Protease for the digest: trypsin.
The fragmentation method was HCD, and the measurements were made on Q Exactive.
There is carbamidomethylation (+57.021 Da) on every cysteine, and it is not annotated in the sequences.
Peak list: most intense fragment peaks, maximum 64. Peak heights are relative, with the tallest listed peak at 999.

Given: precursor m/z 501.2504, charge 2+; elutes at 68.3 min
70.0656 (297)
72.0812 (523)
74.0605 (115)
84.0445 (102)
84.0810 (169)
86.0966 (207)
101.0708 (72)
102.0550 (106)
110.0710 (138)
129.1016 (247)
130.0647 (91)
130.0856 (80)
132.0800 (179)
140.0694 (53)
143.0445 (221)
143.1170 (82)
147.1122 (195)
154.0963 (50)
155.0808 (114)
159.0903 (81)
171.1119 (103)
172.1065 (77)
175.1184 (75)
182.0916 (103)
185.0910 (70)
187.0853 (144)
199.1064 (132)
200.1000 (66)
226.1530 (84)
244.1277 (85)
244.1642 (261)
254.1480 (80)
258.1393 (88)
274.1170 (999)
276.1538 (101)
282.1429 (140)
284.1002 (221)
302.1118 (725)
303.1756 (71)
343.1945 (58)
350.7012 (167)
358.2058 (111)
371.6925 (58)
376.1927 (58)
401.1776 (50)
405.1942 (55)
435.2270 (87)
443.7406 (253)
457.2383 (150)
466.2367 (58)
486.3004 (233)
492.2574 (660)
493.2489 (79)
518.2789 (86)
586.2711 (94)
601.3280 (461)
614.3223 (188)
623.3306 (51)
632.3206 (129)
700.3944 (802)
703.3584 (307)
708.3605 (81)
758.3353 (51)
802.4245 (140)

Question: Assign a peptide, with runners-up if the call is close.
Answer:
* DWVDKNPK (0.90)

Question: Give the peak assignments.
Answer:
70.07: immonium P
72.08: immonium V
84.08: immonium K-NH3
129.10: y1-H2O
130.09: y1-NH3
147.11: y1
159.09: immonium W
226.15: y2-H2O
244.13: internal DK
244.16: y2
274.12: a2
284.10: b2-H2O
302.11: b2
343.19: internal VDK
350.70: y6²⁺
358.21: y3
401.18: b3
435.23: y7-NH3²⁺
443.74: y7²⁺
457.24: internal VDKN
486.30: y4
601.33: y5
700.39: y6
758.34: b6

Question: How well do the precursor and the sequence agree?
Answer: A theoretical m/z of 501.2562 puts the error at -11.5 ppm.

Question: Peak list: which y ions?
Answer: y1, y2, y3, y4, y5, y6 and y7.